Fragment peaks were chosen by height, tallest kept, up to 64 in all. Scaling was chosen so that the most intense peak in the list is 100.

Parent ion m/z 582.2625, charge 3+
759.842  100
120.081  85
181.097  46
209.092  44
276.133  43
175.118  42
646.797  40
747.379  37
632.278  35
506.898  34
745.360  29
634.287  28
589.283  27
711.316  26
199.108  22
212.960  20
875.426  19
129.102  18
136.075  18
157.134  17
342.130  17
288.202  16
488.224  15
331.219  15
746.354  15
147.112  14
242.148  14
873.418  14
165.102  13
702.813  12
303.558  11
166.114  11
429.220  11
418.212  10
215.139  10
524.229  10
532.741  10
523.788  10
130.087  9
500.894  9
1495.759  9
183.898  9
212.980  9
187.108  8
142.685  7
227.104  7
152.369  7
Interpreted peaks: y2++ 166.114; y1 175.118; a2 199.108; b2-H2O 209.092; b2 227.104; y2 331.219; int PED 342.130; y3-NH3 429.220; y12+++ 506.898; y8-NH3++ 524.229; y8++ 532.741; y9++ 589.283; y10++ 646.797; y11-NH3++ 702.813; y11++ 711.316; y12++ 759.842
Best match: EPPEDIW(+31.99)ADDVDRR (0.80)

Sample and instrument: Sample: Bos taurus. Sample conditions: strain: German Holstein; material: kidney cortex and medulla; medium: total mixed ration, 15% crude protein. The peptides result from digestion with trypsin. Data were collected on Q Exactive HF.